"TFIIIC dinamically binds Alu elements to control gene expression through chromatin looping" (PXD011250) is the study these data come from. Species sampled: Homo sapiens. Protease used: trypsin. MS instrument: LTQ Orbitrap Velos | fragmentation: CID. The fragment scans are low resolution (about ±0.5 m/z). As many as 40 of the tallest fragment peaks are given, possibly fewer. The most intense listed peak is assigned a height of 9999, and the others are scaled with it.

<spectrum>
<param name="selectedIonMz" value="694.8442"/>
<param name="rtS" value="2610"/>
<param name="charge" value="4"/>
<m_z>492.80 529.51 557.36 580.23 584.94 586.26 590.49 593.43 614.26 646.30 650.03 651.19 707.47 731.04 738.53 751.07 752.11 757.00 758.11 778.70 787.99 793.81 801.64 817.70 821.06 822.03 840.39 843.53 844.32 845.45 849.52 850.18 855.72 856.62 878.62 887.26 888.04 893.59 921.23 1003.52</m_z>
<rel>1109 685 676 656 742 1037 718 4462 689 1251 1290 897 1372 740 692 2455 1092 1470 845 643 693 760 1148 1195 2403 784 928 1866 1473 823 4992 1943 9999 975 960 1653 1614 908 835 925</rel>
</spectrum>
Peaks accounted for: 855.72 is y(23)³⁺, 849.52 is y(23)-H2O³⁺, 593.43 is y(10)²⁺, 751.07 is y(13)²⁺, 887.26 is y(16)²⁺ or y(24)-H2O³⁺, 650.03 is y(11)²⁺, 817.70 is y(22)³⁺, 801.64 is y(14)²⁺, 840.39 is b(8), 1003.52 is b(9), 793.81 is y(21)³⁺, 731.04 is b(14)-H2O²⁺
Likeliest peptide: VINAAHSFYN(deam)GTTTLPISDEDRTPR (prob. 0.85)
Chemical formula: C120H186N34O42
Calculated mass: 2775.3464 Da
Share of listed intensity explained: 51%
Cleavages seen: 9 of 24
From protein: GMP synthase [glutamine-hydrolyzing] (GMPS, P49915)
Position in protein: 296-320
Taxon: Homo sapiens